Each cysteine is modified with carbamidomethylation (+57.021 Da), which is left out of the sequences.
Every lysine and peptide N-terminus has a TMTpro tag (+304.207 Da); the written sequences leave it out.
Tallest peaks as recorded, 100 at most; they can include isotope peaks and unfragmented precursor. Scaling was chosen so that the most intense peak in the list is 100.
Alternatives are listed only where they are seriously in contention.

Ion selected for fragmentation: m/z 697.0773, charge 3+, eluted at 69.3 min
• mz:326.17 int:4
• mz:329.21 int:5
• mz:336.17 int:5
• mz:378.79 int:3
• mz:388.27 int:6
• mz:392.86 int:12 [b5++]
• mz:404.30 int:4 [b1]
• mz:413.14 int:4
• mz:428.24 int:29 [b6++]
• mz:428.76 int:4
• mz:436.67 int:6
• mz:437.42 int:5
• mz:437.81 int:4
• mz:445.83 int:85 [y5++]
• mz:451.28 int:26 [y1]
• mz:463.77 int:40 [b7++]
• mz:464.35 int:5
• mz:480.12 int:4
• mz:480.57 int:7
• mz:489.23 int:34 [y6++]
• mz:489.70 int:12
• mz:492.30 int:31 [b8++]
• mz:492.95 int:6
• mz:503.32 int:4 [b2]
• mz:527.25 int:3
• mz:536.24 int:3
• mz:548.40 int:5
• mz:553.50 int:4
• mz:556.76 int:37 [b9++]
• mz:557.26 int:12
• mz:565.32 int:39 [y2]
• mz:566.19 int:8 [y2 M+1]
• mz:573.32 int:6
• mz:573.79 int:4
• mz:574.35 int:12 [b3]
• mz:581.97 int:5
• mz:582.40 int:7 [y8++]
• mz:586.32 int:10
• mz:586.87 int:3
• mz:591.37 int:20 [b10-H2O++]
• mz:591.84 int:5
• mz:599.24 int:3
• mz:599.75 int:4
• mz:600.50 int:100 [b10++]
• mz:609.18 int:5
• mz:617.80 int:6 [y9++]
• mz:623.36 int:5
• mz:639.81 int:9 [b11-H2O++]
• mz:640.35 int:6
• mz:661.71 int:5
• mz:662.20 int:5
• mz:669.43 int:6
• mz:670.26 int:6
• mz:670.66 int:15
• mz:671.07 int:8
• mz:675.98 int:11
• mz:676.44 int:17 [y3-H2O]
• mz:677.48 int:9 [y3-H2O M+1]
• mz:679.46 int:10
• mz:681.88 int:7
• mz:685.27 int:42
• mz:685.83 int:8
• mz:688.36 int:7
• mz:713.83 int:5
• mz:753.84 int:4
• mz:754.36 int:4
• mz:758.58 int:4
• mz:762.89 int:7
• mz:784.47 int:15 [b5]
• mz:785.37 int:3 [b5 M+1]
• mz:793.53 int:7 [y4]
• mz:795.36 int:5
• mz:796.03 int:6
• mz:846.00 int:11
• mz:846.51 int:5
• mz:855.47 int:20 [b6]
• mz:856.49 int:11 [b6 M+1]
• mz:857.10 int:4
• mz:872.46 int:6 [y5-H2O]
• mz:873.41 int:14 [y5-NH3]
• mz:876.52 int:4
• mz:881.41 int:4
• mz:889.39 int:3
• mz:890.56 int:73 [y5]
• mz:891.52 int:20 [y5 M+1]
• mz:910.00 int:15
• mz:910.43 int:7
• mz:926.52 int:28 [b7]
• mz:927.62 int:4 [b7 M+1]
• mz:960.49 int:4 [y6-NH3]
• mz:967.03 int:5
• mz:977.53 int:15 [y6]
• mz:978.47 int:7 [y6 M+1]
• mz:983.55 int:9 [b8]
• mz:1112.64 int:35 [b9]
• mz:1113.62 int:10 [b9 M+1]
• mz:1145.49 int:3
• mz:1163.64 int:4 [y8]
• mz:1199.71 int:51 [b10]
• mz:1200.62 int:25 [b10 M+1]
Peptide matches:
* VVAPIAAGESPVENK: firm
Mods: only the fixed ones | Chemical formula: C81[13C]14H159N19[15N]4O28 | Calculated monoisotopic mass: 2088.2076 Da | Intensity explained: 70% | Backbone bonds with an ion: 12 of 14 | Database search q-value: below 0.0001 | Order not fixed by the main ion series: P4-I5, V12-E13

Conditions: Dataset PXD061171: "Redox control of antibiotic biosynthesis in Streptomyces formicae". Sample species: Streptomyces formicae. Proteolysis: trypsin. Instrument: Orbitrap Eclipse (fragmentation by CID). Fragment m/z values are accurate only to about 0.5.